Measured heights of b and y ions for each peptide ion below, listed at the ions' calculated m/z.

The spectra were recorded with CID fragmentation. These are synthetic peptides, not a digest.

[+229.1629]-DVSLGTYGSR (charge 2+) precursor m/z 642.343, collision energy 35
(262.151, 2) (y2+)
(319.172, 4) (y3+)
(345.197, 80) (b1+)
(444.266, 31) (b2+)
(482.236, 11) (y4+)
(531.298, 41) (b3+)
(583.283, 9) (y5+)
(644.382, 5) (b4+)
(701.403, 25) (b5+)
(753.389, 21) (y7+)
(802.451, 52) (b6+)
(840.421, 70) (y8+)
(939.489, 100) (y9+)
(965.514, 28) (b7+)
(1022.536, 22) (b8+)
(1109.568, 25) (b9+)

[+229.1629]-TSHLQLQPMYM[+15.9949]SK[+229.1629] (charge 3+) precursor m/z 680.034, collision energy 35
(278.158, 2) (b3++)
(334.700, 2) (b4++)
(376.276, 10) (y1+)
(387.207, 3) (y4++)
(398.729, 37) (b5++)
(452.727, 1) (y5++)
(455.271, 27) (b6++)
(463.308, 28) (y2+)
(501.254, 84) (y6++)
(519.301, 100) (b7++)
(555.309, 8) (b3+)
(565.283, 6) (y7++)
(567.827, 4) (b8++)
(610.343, 13) (y3+)
(621.825, 3) (y8++)
(633.347, 14) (b9++)
(668.393, 13) (b4+)
(714.879, 14) (b10++)
(742.396, 2) (y10++)
(773.406, 13) (y4+)
(788.397, 12) (b11++)
(796.451, 7) (b5+)
(831.913, 3) (b12++)
(854.442, 1) (y12++)
(904.447, 6) (y5+)
(909.536, 8) (b6+)
(1001.500, 62) (y6+)
(1037.594, 36) (b7+)
(1129.558, 4) (y7+)
(1242.642, 1) (y8+)

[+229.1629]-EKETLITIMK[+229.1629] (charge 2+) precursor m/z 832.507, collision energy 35
(359.213, 2) (b1+)
(376.276, 41) (y1+)
(472.287, 7) (b6++)
(474.312, 20) (y6++)
(507.316, 5) (y2+)
(524.836, 3) (y7++)
(620.400, 20) (y3+)
(644.873, 7) (b9++)
(653.404, 3) (y9++)
(717.398, 100) (b4+)
(721.448, 32) (y4+)
(943.566, 37) (b6+)
(947.616, 34) (y6+)
(1044.614, 32) (b7+)
(1048.664, 2) (y7+)
(1157.698, 14) (b8+)
(1288.738, 8) (b9+)

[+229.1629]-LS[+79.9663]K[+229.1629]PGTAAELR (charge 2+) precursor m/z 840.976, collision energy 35
(288.203, 41) (y2+)
(330.687, 3) (y6++)
(343.254, 12) (b1+)
(359.198, 4) (y7++)
(417.246, 4) (y3+)
(488.283, 13) (y4+)
(510.253, 10) (b2+)
(511.296, 1) (b5++)
(559.320, 11) (y5+)
(561.820, 2) (b6++)
(586.353, 16) (y9++)
(597.338, 3) (b7++)
(632.857, 6) (b8++)
(660.367, 8) (y6+)
(669.853, 10) (y10++)
(697.378, 4) (b9++)
(717.389, 8) (y7+)
(753.920, 10) (b10++)
(814.442, 100) (y8+)
(867.510, 6) (b3+)
(964.563, 4) (b4+)
(1021.585, 4) (b5+)
(1122.632, 4) (b6+)
(1171.700, 68) (y9+)
(1193.670, 4) (b7+)
(1264.707, 4) (b8+)
(1338.698, 4) (y10+)
(1393.749, 20) (b9+)
(1506.833, 15) (b10+)

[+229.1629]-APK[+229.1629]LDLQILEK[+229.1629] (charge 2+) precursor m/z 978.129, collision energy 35
(301.207, 3) (b1+)
(376.276, 12) (y1+)
(486.818, 1) (y6++)
(492.318, 4) (b5++)
(505.318, 8) (y2+)
(612.889, 6) (b7++)
(618.402, 11) (y3+)
(669.431, 3) (b8++)
(725.974, 4) (b9++)
(731.486, 7) (y4+)
(755.518, 6) (b3+)
(790.495, 5) (b10++)
(828.029, 100) (y10++)
(859.545, 4) (y5+)
(868.602, 5) (b4+)
(983.629, 14) (b5+)
(1087.656, 7) (y7+)
(1096.713, 3) (b6+)
(1200.740, 6) (y8+)
(1224.772, 6) (b7+)
(1337.856, 6) (b8+)
(1450.940, 5) (b9+)
(1579.982, 7) (b10+)
(1655.051, 12) (y10+)

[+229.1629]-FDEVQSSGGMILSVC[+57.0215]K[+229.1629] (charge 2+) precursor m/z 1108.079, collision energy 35
(376.276, 33) (y1+)
(377.239, 18) (b1+)
(492.266, 99) (b2+)
(536.306, 64) (y2+)
(568.822, 4) (y8++)
(621.308, 75) (b3+)
(635.375, 31) (y3+)
(684.365, 3) (y11++)
(720.377, 61) (b4+)
(722.407, 100) (y4+)
(748.394, 3) (y12++)
(797.928, 4) (y13++)
(835.491, 85) (y5+)
(848.435, 86) (b5+)
(862.450, 11) (y14++)
(919.963, 8) (y15++)
(935.467, 38) (b6+)
(948.575, 44) (y6+)
(1022.499, 29) (b7+)
(1079.521, 44) (b8+)
(1136.542, 46) (b9+)
(1193.658, 44) (y9+)
(1267.583, 49) (b10+)
(1280.690, 38) (y10+)
(1367.722, 57) (y11+)
(1380.667, 51) (b11+)
(1493.751, 44) (b12+)
(1495.781, 49) (y12+)
(1580.783, 11) (b13+)
(1594.849, 26) (y13+)
(1679.851, 10) (b14+)
(1723.892, 31) (y14+)
(1838.919, 10) (y15+)
(1839.882, 19) (b15+)

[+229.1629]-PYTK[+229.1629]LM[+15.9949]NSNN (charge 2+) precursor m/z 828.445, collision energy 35
(334.136, 2) (y3+)
(448.179, 2) (y4+)
(490.286, 16) (b2+)
(531.342, 39) (b5++)
(583.805, 4) (y8++)
(591.334, 12) (b3+)
(595.214, 5) (y5+)
(604.859, 22) (b6++)
(661.881, 33) (b7++)
(665.337, 3) (y9++)
(705.397, 31) (b8++)
(708.298, 5) (y6+)
(762.418, 100) (b9++)
(948.592, 27) (b4+)
(1061.676, 24) (b5+)
(1065.556, 13) (y7+)
(1166.604, 10) (y8+)
(1208.711, 7) (b6+)
(1322.754, 1) (b7+)
(1329.667, 4) (y9+)
(1409.786, 7) (b8+)

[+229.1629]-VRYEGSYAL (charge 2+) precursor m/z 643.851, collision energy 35
(203.139, 2) (y2+)
(329.239, 2) (b1+)
(389.226, 16) (b4++)
(417.737, 3) (b5++)
(461.253, 9) (b6++)
(485.340, 2) (b2+)
(542.785, 53) (b7++)
(578.303, 100) (b8++)
(777.446, 3) (b4+)
(834.467, 2) (b5+)
(921.499, 7) (b6+)
(958.463, 2) (y8+)
(1084.562, 15) (b7+)
(1155.600, 7) (b8+)

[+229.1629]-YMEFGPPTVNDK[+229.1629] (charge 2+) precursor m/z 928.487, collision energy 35
(376.276, 66) (y1+)
(393.234, 28) (b1+)
(491.303, 9) (y2+)
(500.287, 6) (y7++)
(524.274, 27) (b2+)
(605.346, 28) (y3+)
(653.317, 93) (b3+)
(704.414, 12) (y4+)
(800.385, 67) (b4+)
(805.462, 7) (y5+)
(857.406, 100) (b5+)
(902.514, 20) (y6+)
(954.459, 8) (b6+)
(999.567, 92) (y7+)
(1056.589, 78) (y8+)
(1152.560, 10) (b8+)
(1203.657, 50) (y9+)
(1251.628, 14) (b9+)
(1332.700, 16) (y10+)
(1365.671, 7) (b10+)
(1463.740, 21) (y11+)
(1480.698, 56) (b11+)

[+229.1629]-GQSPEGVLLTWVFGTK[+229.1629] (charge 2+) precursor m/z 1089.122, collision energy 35
(376.276, 23) (y1+)
(415.250, 8) (b2+)
(477.323, 15) (y2+)
(502.282, 12) (b3+)
(534.345, 60) (y3+)
(599.335, 1) (b4+)
(681.413, 100) (y4+)
(728.378, 15) (b5+)
(780.482, 62) (y5+)
(785.399, 14) (b6+)
(838.485, 3) (y13++)
(884.468, 27) (b7+)
(946.030, 1) (y15++)
(966.561, 76) (y6+)
(997.552, 26) (b8+)
(1067.609, 76) (y7+)
(1110.636, 20) (b9+)
(1180.693, 67) (y8+)
(1211.683, 15) (b10+)
(1293.777, 85) (y9+)
(1392.845, 12) (y10+)
(1397.763, 7) (b11+)
(1449.867, 62) (y11+)
(1496.831, 15) (b12+)
(1578.909, 5) (y12+)
(1643.899, 9) (b13+)
(1675.962, 57) (y13+)
(1700.921, 3) (b14+)
(1762.994, 26) (y14+)
(1801.969, 3) (b15+)

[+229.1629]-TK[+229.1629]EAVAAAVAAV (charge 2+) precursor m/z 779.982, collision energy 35
(529.834, 5) (b6++)
(565.353, 16) (b7++)
(600.871, 63) (b8++)
(650.405, 96) (b9++)
(685.924, 90) (b10++)
(721.443, 100) (b11++)
(987.624, 3) (b5+)
(1058.661, 2) (b6+)
(1129.698, 3) (b7+)
(1200.735, 2) (b8+)
(1299.804, 1) (b9+)